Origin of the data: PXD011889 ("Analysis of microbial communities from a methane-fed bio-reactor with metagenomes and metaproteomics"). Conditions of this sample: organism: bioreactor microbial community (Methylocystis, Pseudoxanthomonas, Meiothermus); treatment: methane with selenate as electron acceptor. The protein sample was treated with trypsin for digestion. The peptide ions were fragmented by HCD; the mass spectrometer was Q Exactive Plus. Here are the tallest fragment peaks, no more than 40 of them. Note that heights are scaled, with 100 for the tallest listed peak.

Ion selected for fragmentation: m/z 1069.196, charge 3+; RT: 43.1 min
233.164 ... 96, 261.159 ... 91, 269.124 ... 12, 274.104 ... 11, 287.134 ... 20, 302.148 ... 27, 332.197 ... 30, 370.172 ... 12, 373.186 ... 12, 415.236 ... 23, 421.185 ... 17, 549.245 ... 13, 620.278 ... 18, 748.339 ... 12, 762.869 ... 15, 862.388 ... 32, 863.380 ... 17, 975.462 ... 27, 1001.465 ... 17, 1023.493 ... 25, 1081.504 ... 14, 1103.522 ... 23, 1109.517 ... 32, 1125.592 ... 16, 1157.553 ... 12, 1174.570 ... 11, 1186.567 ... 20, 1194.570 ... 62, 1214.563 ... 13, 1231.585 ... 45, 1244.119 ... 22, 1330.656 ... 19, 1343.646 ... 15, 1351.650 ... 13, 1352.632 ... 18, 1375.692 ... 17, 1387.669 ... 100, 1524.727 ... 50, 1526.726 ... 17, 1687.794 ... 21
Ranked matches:
* LFATANTVGLGDTSGLYHGVQQINQAQMDR - 99%
Modified residues: none | Theoretical neutral mass: 3204.5622 Da | Matched intensity: 78% | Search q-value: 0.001 | Source protein: Cobaltochelatase subunit CobS (cobS_1, A0A9W6GQT1) | Neutral mass: 3204.566 Da | Order taken from the database: L1-F2, T4-A5, N6-V8, G9-L10, G11-D12, T13-L16, M28-R30
Explained peaks:
233.164 ... 96 [a_2], 261.159 ... 91 [b_2], 269.124 ... 12 [internal TAN-H2O], 274.104 ... 11 [internal GDT], 287.134 ... 20 [internal TAN], 302.148 ... 27 [?], 332.197 ... 30 [b_3], 370.172 ... 12 [?], 373.186 ... 12 [?], 415.236 ... 23 [b_4-H2O], 421.185 ... 17 [y_3], 549.245 ... 13 [y_4], 620.278 ... 18 [y_5], 748.339 ... 12 [y_6], 762.869 ... 15 [y_13²⁺], 862.388 ... 32 [y_7], 863.380 ... 17 [?], 975.462 ... 27 [y_8], 1001.465 ... 17 [?], 1023.493 ... 25 [y_18²⁺], 1081.504 ... 14 [?], 1103.522 ... 23 [y_9], 1109.517 ... 32 [y_20²⁺], 1125.592 ... 16 [?], 1157.553 ... 12 [y_21-NH3²⁺], 1174.570 ... 11 [?], 1186.567 ... 20 [?], 1194.570 ... 62 [y_22²⁺], 1214.563 ... 13 [y_10-NH3], 1231.585 ... 45 [y_10], 1244.119 ... 22 [?], 1330.656 ... 19 [y_11], 1343.646 ... 15 [?], 1351.650 ... 13 [y_25²⁺], 1352.632 ... 18 [?], 1375.692 ... 17 [?], 1387.669 ... 100 [y_12], 1524.727 ... 50 [y_13], 1526.726 ... 17 [?], 1687.794 ... 21 [y_14]